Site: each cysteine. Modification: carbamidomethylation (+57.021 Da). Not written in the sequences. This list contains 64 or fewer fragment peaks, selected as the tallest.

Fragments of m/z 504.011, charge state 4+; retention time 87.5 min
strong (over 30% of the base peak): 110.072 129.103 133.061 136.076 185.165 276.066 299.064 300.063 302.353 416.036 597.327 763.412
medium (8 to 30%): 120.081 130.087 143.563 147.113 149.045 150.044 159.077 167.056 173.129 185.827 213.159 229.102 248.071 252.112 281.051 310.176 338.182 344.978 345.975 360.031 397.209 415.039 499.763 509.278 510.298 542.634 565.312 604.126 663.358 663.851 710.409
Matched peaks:
- 147.113: y1 +K
- 310.176: y2 +Y
- 397.209: y3 +S
- 510.298: y4 +L
- 597.327: y5 +S
- 710.409: y6 +L
- 663.358: y11^2+
- 763.412: y13^2+ +SI
- 509.278: y13^3+
- 276.066: b2 +DC
- 129.103: y1-H2O
- 130.087: y1-NH3
- 248.071: a2
- 499.763: precursor-NH3^4+
- 338.182: internal SIH
- 110.072: immonium H
- 136.076: immonium Y
Putative IDs:
#1 DCLVSIHNLNHLSLSYK, probability 99%
Mods: only the fixed ones
Formula: C88H141N25O27S
Matched intensity: 39%
Protein: Altered inheritance of mitochondria protein 24, mitochondrial (AIM24, P47127)
Location: 74-90
Neutral mass: 2012.015 Da

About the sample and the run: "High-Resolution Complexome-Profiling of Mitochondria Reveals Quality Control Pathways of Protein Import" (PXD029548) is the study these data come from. The biological source of the sample is Saccharomyces cerevisiae. Complexome profiling of yeast mitochondria: digitonin-solubilised mitochondrial protein assemblies were separated by blue native gel electrophoresis, the gel lane was cryo-sliced into 0.3 mm slices and each slice was analysed by quantitative LC-MS to build abundance-mass profiles for the mitochondrial proteome. The profiles were used to find assemblies and quality-control factors at the protein import gate. Recorded for this sample: material: isolated mitochondria; extract: digitonin-solubilised protein complexes, blue native gel slice; fraction: gel slice 113. enzyme=trypsin. The mass spectrometer used for acquisition was Orbitrap Exploris 480.